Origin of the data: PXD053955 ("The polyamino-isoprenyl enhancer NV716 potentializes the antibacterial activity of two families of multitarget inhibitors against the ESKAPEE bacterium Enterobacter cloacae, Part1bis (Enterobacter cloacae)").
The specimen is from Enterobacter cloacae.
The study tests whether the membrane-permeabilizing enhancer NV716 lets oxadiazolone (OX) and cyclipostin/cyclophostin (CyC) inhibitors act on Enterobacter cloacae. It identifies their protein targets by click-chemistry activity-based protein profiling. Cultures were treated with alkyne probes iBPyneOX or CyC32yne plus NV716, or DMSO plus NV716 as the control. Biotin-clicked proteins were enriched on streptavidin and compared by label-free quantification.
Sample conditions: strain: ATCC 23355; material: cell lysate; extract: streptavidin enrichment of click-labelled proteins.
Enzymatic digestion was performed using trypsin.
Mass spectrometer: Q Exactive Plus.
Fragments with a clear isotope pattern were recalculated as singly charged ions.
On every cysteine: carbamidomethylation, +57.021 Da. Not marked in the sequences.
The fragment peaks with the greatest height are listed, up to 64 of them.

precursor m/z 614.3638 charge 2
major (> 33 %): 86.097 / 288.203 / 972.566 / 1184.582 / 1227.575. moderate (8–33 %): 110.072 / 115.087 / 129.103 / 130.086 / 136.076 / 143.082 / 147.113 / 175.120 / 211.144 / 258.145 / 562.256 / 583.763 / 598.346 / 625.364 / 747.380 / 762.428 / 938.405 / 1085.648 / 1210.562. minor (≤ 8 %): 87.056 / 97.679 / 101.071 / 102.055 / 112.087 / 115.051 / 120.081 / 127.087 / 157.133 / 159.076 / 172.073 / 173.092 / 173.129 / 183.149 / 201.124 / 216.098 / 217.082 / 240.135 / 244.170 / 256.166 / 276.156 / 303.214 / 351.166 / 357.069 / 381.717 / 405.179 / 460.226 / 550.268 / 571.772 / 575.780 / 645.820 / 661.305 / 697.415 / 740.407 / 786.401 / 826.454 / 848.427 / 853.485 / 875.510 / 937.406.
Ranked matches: {"AALPLHHLVEK": 0.99}
Modifications: none
Bonds covered: 7 of 10
From protein: Tryptophan synthase alpha chain (trpA, A0AA42U6T1)
Protein positions: 189-199
Species: Enterobacter cloacae
Order not shown by the fragments: H7-V9
Fragment matches: {"147.113": "y1", "276.156": "y2", "625.364": "y5", "762.428": "y6", "381.717": "y6(2+)", "875.510": "y7", "972.566": "y8", "1085.648": "y9", "143.082": "b2", "256.166": "b3", "129.103": "y1-18", "130.086": "y1-17", "258.145": "y2-18", "115.087": "a2", "598.346": "int PLHHL", "697.415": "int PLHHLV", "86.097": "immonium L/I", "102.055": "immonium E", "110.072": "immonium H"}